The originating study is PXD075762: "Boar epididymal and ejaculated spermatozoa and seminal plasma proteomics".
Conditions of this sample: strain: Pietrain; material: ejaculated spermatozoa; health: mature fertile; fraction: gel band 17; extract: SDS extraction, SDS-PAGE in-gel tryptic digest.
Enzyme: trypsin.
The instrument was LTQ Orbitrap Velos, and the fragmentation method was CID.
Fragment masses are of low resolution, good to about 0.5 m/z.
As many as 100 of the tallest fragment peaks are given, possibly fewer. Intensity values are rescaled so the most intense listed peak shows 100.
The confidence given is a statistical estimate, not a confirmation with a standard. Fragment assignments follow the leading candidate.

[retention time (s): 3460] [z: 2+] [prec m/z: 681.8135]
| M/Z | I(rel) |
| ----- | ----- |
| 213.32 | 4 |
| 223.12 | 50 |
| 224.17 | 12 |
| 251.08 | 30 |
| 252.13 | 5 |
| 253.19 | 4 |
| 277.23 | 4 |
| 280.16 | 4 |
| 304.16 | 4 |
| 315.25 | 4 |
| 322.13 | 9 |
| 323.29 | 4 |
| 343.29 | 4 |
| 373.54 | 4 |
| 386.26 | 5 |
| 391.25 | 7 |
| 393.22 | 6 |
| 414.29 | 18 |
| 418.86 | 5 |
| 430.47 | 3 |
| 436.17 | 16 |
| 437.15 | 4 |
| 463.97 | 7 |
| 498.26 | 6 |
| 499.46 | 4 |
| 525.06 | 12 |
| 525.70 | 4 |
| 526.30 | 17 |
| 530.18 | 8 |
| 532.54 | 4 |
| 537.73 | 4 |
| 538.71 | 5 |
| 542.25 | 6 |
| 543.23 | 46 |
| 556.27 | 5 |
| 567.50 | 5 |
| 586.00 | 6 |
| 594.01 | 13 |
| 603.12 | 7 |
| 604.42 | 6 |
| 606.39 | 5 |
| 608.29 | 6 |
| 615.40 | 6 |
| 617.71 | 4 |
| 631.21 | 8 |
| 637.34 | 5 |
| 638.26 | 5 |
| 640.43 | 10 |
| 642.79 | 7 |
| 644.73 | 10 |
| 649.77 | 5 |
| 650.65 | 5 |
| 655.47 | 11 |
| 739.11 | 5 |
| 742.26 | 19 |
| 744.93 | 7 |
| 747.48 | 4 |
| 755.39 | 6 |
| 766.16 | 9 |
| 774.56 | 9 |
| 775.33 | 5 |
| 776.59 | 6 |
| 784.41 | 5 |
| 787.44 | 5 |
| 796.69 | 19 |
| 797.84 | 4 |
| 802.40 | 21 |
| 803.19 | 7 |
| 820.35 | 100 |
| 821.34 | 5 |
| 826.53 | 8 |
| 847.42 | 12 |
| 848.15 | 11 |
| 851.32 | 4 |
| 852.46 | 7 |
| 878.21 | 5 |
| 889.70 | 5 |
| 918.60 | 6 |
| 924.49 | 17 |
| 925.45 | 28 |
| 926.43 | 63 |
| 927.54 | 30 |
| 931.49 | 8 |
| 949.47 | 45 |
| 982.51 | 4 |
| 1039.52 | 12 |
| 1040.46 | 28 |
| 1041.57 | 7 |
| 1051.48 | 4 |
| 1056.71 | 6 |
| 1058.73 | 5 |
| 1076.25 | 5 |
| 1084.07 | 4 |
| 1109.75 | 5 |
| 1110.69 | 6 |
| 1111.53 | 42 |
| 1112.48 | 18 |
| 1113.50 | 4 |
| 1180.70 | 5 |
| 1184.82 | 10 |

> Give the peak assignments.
{"y2": 280.16, "b3": 315.25, "a4": 386.26, "y3": 393.22, "b4": 414.29, "b5-17": 526.30, "b5": 543.23, "y6": 608.29, "b6": 640.43, "b7": 755.39, "y8-18": 802.40, "y8": 820.35, "y8 13C": 821.34, "y9-18": 931.49, "y9": 949.47, "b12": 1184.82}

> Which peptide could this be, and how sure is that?
SLNVEPDGTGLTC[+57.0215]
Posterior probability: 99%

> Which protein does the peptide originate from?
Peroxiredoxin-5 (PRDX5, A0A8D0VPF4), residues 148 to 160.

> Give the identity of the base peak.
The peak at m/z 820.35 belongs to y8, i.e. the last 8 residues (PDGTGLTC), charge 1+.

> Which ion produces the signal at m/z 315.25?
m/z 315.25 is identified as b3, representing the first 3 residues (SLN), charge 1+.

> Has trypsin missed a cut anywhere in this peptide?
None were missed.